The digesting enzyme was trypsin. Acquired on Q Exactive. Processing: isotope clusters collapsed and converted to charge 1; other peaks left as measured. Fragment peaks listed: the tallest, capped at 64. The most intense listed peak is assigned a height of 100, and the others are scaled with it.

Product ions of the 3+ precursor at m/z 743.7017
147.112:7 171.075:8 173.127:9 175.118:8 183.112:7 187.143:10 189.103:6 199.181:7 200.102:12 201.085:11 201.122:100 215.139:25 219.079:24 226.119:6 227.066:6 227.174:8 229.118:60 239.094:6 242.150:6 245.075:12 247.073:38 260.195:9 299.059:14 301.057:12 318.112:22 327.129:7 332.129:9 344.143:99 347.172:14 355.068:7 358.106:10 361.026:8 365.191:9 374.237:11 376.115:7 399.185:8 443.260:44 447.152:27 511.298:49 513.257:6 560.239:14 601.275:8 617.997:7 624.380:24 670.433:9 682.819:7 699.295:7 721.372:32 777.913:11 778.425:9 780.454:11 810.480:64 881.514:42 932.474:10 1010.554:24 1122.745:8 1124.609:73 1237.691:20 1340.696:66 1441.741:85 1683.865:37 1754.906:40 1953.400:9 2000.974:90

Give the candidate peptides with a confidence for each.
VEDMAELTCLNEASVLHNLK (99%)

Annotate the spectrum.
147.11 = y1, 260.20 = y2, 374.24 = y3, 511.30 = y4, 624.38 = y5, 810.48 = y7, 881.51 = y8, 1010.55 = y9, 1124.61 = y10, 1237.69 = y11, 1340.70 = y12, 1441.74 = y13, 721.37 = y13(2+), 777.91 = y14(2+), 1683.87 = y15, 1754.91 = y16, 2000.97 = y18, 229.12 = b2, 344.14 = b3, 201.12 = a2, 187.14 = internal-LT-CO, 201.09 = internal-AE, 215.14 = internal-LT, 219.08 = internal-DM-CO, 227.07 = internal-ED-H2O, 245.08 = internal-ED, 247.07 = internal-DM, 318.11 = internal-DMA, 332.13 = internal-MAE, 358.11 = internal-EDM-H2O, 365.19 = internal-LHN, 376.12 = internal-EDM, 447.15 = internal-EDMA

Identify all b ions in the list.
b2 and b3.

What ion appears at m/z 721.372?
That's y13(2+) at m/z 721.372, in other words the last 13 residues (TCLNEASVLHNLK), charge 2+.

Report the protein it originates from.
Myosin-10 (MYH10, P35580), residues 87 to 106; it is shared, with other genes numbering 1.